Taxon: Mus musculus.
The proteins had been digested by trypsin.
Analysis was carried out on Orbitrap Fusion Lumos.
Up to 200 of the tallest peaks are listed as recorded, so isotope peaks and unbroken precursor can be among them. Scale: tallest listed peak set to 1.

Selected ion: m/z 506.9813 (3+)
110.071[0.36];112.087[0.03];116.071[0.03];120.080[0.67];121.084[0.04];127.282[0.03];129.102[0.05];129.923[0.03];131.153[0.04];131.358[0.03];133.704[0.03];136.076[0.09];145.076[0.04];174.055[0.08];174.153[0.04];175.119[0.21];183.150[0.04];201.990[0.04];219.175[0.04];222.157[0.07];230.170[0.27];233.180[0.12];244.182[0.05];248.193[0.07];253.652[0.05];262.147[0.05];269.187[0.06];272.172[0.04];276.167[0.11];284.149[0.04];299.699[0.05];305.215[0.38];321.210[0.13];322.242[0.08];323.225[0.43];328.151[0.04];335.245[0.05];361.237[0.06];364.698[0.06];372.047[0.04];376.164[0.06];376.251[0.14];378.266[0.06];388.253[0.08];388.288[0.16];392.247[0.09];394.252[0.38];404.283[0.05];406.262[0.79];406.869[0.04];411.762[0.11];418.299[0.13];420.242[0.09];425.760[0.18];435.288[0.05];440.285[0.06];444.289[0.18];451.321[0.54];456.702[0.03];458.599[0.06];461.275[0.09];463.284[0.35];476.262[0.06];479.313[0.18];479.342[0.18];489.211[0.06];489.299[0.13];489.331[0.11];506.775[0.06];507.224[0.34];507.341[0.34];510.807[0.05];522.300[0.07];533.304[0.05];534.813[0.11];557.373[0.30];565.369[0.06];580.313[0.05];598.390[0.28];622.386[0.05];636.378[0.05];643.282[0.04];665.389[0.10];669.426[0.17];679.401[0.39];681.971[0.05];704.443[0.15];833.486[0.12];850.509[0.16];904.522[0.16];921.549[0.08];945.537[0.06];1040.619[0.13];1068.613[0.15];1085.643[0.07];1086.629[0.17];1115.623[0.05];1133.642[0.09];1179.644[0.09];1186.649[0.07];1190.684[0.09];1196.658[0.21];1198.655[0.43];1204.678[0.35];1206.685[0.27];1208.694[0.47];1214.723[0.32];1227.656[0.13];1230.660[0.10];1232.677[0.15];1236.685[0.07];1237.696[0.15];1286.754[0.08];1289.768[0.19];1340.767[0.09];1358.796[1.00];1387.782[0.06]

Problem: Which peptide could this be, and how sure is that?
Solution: (tmtpro)-RIFEAFK(tmtpro) (prob. 95%)

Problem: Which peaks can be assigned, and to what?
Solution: immonium F at 120.080; y1 at 451.321; tag ion at 305.215; b2-NH3 at 557.373; y2 at 598.390; b4++ at 425.760; y3 at 669.426; b5-NH3 at 904.522; b4 at 850.509; b3-NH3 at 704.443; b6 at 1068.613; y6-H2O at 1040.619; b4-NH3 at 833.486; b6++ at 534.813; b5++ at 461.275; b5 at 921.549; y5 at 945.537; b3++ at 361.237; y2++ at 299.699; immonium F isotope at 121.084; immonium R-NH3 at 112.087

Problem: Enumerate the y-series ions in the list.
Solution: y1, y2, y3 and y5.

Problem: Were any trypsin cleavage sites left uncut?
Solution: Total missed: 1 (after R1).